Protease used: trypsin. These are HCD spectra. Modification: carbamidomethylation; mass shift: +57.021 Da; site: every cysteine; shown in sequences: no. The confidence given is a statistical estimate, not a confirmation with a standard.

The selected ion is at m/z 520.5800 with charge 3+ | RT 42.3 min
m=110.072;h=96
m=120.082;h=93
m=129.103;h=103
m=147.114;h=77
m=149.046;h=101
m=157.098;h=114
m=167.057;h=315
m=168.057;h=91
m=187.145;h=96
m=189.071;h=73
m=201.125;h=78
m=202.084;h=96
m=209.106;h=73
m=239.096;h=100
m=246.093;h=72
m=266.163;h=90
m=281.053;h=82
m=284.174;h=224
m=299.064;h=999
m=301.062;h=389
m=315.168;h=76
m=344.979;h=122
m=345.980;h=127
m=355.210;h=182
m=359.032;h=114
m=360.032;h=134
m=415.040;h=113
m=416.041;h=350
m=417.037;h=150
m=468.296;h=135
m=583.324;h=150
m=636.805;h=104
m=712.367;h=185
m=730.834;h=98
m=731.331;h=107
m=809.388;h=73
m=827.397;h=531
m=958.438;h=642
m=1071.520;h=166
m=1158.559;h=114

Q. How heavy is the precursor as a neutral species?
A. 1558.718 Da [(m/z − 1.00728) × 3].

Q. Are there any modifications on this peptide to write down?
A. No, there is none to report.

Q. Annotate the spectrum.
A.
147.114 → y(1) +K
284.174 → y(2) +H
355.210 → y(3) +A
468.296 → y(4) +I
583.324 → y(5) +D
712.367 → y(6) +E
827.397 → y(7) +D
958.438 → y(8) +M
1071.520 → y(9) +L
1158.559 → y(10) +S
636.805 → y(11)++ +N
129.103 → y(1)-H2O
266.163 → y(2)-H2O
809.388 → y(7)-H2O
315.168 → internal-NSL
110.072 → immonium H

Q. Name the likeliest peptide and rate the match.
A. RMNSLMDEDIAHK
Match confidence: good

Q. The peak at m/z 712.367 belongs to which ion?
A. The signal at m/z 712.367 is annotated y(6): the last 6 residues (EDIAHK), charge 1+.

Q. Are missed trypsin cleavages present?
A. Count: 1. Location: after R1.